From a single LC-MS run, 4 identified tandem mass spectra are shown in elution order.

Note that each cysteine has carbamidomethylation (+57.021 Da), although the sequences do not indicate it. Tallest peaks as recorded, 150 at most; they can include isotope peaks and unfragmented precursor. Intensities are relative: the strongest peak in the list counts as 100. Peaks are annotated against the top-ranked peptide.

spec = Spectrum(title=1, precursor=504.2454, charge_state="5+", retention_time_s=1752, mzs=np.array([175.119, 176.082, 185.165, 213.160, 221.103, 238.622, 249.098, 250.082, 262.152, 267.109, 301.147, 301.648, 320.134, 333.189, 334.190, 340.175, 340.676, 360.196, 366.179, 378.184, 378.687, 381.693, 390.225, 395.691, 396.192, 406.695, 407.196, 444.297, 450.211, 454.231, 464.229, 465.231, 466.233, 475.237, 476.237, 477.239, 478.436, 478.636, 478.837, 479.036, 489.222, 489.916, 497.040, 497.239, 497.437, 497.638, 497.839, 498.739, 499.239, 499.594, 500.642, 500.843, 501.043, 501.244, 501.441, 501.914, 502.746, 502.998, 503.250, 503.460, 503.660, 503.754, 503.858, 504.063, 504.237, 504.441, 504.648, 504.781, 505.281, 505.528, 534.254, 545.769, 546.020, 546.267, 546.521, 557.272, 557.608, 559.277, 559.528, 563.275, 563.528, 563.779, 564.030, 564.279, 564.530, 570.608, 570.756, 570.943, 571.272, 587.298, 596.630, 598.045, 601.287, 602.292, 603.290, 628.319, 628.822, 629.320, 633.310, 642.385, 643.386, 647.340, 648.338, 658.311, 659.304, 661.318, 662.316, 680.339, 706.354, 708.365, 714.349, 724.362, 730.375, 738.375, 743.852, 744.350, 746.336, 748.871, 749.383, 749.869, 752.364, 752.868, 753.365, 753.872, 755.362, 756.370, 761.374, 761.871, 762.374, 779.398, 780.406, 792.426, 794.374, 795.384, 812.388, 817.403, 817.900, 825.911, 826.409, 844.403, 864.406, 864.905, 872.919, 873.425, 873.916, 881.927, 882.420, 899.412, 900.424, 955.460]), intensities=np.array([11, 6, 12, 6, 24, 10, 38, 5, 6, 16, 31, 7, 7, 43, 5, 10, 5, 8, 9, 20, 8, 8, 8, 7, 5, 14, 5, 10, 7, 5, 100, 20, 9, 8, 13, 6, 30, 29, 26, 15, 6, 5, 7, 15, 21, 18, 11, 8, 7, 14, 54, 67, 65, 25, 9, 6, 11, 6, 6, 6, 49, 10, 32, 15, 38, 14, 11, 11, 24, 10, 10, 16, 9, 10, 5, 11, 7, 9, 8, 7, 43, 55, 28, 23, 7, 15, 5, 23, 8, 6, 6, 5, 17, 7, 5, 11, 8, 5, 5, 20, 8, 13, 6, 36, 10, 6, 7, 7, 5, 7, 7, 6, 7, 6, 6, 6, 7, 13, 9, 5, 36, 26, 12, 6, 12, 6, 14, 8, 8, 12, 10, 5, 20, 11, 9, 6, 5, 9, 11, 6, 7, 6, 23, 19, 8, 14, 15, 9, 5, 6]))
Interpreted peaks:
  175.12 y1
  262.15 y2
  333.19 y3
  464.23 y4
  601.29 y5
  301.15 y5^2
  658.31 y6
  755.36 y7
  378.18 y7^2
  812.39 y8
  406.70 y8^2
  899.41 y9
  450.21 y9^2
  498.74 y10^2
  570.76 y12^2
  570.61 y18^3
  478.44 y23^5
  267.11 b2
  761.37 b14^2
  881.93 b17^2
  794.37 y8-H2O
  249.10 b2-H2O
  320.13 b3-H2O
  476.24 b4-H2O
  238.62 b4-H2O^2
  662.32 b5-H2O
  395.69 b6-H2O^2
  752.36 b14-H2O^2
  844.40 b16-H2O^2
  872.92 b17-H2O^2
  500.64 precursor-H2O^5
  500.84 precursor-NH3^5
  301.65 y5^2 13C
  334.19 y3 13C
  378.69 y7^2 13C
  396.19 b6-H2O^2 13C
  407.20 y8^2 13C
  465.23 y4 13C
  466.23 y4 13C2
  477.24 b4-H2O 13C
  478.64 y23^5 13C
  478.84 y23^5 13C2
  479.04 y23^5 13C3
  499.24 y10^2 13C
  501.04 precursor-NH3^5 13C
  501.24 precursor-NH3^5 13C2
  501.44 precursor-NH3^5 13C3
  570.94 y18^3 13C
  602.29 y5 13C
  603.29 y5 13C2
  752.87 b14-H2O^2 13C
  753.37 b14-H2O^2 13C2
  753.87 b14-H2O^2 13C3
  756.37 y7 13C
  761.87 b14^2 13C
  762.37 b14^2 13C2
  795.38 y8-H2O 13C
  873.43 b17-H2O^2 13C
  882.42 b17^2 13C
Leading candidate: EHARWQGGERGLSGPSGPGHMASR
Confidence in the match: 99%
Explained intensity: 52%; Bonds covered: 14 of 23; Source protein: Scaffold attachment factor B2 (SAFB2, Q14151); Protein's organism: Homo sapiens

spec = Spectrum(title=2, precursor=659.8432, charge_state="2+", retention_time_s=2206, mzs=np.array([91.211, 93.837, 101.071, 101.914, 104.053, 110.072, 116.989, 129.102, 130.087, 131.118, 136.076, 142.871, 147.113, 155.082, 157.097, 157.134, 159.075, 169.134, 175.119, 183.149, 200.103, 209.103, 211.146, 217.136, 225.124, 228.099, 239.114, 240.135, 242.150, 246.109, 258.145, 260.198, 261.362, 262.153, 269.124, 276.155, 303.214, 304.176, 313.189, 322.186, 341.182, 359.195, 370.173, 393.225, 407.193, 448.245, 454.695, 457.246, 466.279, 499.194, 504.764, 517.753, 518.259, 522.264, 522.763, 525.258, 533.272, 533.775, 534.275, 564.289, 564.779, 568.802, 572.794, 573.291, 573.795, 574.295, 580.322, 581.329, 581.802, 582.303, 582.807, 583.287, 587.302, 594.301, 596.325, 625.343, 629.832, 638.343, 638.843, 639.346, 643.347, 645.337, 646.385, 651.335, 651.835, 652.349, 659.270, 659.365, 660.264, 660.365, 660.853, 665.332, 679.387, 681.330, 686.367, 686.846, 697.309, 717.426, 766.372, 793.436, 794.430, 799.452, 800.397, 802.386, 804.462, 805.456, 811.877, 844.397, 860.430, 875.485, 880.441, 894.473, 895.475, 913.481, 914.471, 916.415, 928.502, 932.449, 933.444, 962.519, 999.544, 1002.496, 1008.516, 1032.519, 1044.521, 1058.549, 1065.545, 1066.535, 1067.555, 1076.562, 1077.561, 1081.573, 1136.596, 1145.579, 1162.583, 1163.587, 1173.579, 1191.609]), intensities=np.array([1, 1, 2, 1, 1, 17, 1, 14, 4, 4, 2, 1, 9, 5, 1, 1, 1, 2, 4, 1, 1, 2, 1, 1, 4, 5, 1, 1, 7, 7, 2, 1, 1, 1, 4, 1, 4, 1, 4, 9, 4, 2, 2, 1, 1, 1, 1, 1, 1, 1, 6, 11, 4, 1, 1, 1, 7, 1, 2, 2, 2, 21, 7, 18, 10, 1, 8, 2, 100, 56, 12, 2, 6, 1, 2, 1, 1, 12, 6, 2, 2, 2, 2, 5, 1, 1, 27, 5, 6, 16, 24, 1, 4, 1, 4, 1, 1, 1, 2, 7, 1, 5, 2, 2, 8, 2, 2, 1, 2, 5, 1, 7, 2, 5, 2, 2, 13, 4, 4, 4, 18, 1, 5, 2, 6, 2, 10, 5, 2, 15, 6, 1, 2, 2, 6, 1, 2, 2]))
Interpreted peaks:
  147.11 y1
  303.21 y2
  466.28 y3
  580.32 y4
  679.39 y5
  793.44 y6
  894.47 y7
  1008.52 y8
  504.76 y8^2
  1065.55 y9
  533.27 y9^2
  1162.58 y10
  581.80 y10^2
  157.10 b1
  130.09 y1-NH3
  1145.58 y10-NH3
  572.79 y10-H2O^2
  573.29 y10-NH3^2
  129.10 a1
  651.34 precursor-NH3^2
  155.08 internal-PG
  269.12 internal-PGN
  370.17 internal-PGNT
  136.08 Y immonium
  533.78 y9^2 13C
  534.28 y9^2 13C2
  573.80 y10-NH3^2 13C
  574.30 y10-NH3^2 13C2
  581.33 y4 13C
  582.30 y10^2 13C
  582.81 y10^2 13C2
  651.84 precursor-NH3^2 13C
  895.48 y7 13C
  1163.59 y10 13C
Leading candidate: [Carbamyl]-LPGNTNVNYRK
Confidence in the match: 90%
Explained intensity: 45%; Bonds covered: 10 of 10; Source protein: Nucleosome-remodeling factor subunit BPTF (BPTF, Q12830); Protein's organism: Homo sapiens

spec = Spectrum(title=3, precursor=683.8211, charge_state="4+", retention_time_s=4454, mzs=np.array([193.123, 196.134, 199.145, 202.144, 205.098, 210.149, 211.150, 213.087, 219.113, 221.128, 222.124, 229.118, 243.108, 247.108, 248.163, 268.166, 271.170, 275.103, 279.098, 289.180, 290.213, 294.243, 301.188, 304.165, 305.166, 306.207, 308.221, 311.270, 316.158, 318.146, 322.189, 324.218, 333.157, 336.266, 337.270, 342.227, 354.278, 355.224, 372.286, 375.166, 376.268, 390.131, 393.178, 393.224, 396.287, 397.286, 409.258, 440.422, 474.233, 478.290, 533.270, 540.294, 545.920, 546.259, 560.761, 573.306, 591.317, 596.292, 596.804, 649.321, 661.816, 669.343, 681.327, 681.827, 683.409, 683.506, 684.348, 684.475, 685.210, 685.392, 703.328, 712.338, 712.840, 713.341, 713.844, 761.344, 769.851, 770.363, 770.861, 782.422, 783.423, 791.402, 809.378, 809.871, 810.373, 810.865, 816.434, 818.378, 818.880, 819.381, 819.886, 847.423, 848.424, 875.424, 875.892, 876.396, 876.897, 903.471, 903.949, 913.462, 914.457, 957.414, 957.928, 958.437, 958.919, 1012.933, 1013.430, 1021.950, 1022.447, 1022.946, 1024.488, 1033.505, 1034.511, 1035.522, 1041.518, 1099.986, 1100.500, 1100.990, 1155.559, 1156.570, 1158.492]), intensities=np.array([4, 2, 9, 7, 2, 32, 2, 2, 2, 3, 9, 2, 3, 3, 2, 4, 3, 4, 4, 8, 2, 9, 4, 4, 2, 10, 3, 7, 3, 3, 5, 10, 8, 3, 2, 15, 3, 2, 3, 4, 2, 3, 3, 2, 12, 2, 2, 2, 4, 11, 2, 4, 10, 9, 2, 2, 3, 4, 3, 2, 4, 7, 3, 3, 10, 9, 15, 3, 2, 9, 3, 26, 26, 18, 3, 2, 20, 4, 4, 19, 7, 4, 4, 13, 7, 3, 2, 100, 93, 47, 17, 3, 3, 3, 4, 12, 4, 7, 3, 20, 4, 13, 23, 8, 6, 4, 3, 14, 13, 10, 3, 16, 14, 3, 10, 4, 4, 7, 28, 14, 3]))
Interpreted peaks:
  322.19 y2
  478.29 y3
  596.29 y8^2
  661.82 y9^2
  712.34 y10^2
  769.85 y11^2
  818.38 y12^2
  545.92 y12^3
  875.89 y13^2
  957.41 y14^2
  1021.95 y15^2
  1099.99 y17^2
  199.15 b2
  591.32 b6
  703.33 y10-H2O^2
  761.34 y11-NH3^2
  809.38 y12-H2O^2
  809.87 y12-NH3^2
  1012.93 y15-H2O^2
  268.17 b3-H2O
  573.31 b6-H2O
  304.17 internal-FGV
  393.18 internal-STFG
  546.26 y12^3 13C
  712.84 y10^2 13C
  713.34 y10^2 13C2
  713.84 y10^2 13C3
  810.37 y12-NH3^2 13C
  818.88 y12^2 13C
  819.38 y12^2 13C2
  819.89 y12^2 13C3
  1013.43 y15-H2O^2 13C
  1022.45 y15^2 13C
  1022.95 y15^2 13C2
Leading candidate: VVSTFGVEYDPDTMQFHWDRFR
Confidence in the match: 99%
Explained intensity: 49%; Bonds covered: 13 of 21; Source protein: Chromodomain-helicase-DNA-binding protein 8 (CHD8, Q9HCK8); Protein's organism: Homo sapiens

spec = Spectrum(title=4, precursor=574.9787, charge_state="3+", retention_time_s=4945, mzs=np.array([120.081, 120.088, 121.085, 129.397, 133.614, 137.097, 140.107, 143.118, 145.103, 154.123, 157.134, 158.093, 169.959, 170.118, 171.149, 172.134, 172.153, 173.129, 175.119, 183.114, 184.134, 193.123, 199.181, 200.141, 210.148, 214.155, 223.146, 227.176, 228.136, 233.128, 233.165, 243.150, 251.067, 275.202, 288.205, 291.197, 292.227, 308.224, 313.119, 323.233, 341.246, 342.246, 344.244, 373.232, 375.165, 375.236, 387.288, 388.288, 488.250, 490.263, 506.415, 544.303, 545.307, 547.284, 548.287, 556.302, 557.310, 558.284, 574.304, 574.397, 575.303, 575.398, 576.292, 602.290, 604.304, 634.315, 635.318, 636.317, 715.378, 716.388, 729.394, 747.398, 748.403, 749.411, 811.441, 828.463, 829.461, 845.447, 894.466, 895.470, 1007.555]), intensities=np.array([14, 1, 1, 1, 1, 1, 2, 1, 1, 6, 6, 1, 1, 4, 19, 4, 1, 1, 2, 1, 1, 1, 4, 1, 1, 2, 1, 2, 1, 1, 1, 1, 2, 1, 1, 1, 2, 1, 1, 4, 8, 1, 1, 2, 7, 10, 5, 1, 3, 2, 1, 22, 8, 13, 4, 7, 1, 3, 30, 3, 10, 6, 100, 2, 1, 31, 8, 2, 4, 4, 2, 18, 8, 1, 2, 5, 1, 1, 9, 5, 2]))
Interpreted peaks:
  175.12 y1
  288.21 y2
  375.24 y3
  490.26 y4
  547.28 y5
  634.32 y6
  747.40 y7
  894.47 y8
  1007.56 y9
  227.18 b2
  715.38 b6
  828.46 b7
  158.09 y1-NH3
  729.39 y7-H2O
  811.44 b7-NH3
  199.18 a2
  200.14 internal-LN-CO
  228.14 internal-LN
  375.17 internal-NPY
  488.25 internal-LNPY
  635.32 internal-PYNLF
  748.40 internal-PYNLFL
  120.08 F immonium
  121.09 F immonium 13C
  548.29 y5 13C
  636.32 internal-PYNLF 13C
  716.39 b6 13C
  749.41 internal-PYNLFL 13C
  829.46 b7 13C
  895.47 y8 13C
Leading candidate: ILNPYNLFLSGDSLR via the M+1 peak
Confidence in the match: 90%
Explained intensity: 37%; Bonds covered: 10 of 14; Source protein: Lysine-specific demethylase 5B (KDM5B, Q9UGL1); Protein's organism: Homo sapiens

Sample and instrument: The sample is from Homo sapiens. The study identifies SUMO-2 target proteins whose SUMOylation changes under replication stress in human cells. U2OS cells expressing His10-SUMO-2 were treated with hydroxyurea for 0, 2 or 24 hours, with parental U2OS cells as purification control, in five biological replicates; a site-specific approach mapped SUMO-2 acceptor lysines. Sample details: strain: U2OS; treatment: hydroxyurea; time: 2 h; extract: His10-SUMO-2 conjugate purification (denaturing). enzyme=trypsin. Fragmentation mode: HCD.